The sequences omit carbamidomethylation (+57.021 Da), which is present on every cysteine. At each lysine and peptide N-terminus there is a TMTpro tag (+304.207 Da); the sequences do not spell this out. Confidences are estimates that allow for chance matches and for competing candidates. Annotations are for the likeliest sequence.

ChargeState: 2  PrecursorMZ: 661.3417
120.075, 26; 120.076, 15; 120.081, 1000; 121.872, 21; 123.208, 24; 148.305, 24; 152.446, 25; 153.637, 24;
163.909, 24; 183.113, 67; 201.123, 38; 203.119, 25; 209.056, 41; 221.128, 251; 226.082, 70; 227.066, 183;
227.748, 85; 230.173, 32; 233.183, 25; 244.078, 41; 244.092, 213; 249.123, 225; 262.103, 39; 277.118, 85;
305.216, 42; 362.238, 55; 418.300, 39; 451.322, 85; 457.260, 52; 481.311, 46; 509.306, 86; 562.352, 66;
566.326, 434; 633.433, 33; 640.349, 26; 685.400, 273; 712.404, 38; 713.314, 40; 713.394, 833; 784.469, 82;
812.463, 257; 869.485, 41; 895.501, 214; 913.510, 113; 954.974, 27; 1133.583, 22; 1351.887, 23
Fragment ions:
mz,ion
262.103,y2 +EN
362.238,b1 +G
509.306,b2 +F
566.326,b3 +G
713.394,b4 +F
812.463,b5 +V
913.510,b6 +T
244.092,y2-H2O
895.501,b6-H2O
481.311,a2
685.400,a4
784.469,a5
183.113,VT-H2O internal
201.123,VT internal
221.128,TF-CO internal
249.123,TF internal
277.118,FE internal
120.081,imm. F
305.216,cleaved tag
Peptide: GFGFVTFEN, probability 0.99
Modified residues: only the fixed ones; Precursor mass error: +1.0 ppm; Explained intensity: 79%; Backbone bonds with an ion: 7 of 8; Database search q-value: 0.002; Termini: one end was not made by the enzyme; Order not shown by the fragments: E8-N9

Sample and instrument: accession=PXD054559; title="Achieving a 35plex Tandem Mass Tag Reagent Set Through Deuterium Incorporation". Derived from Homo sapiens. The sample: material: cells. The sample was digested using trypsin. Method used for fragmentation: HCD.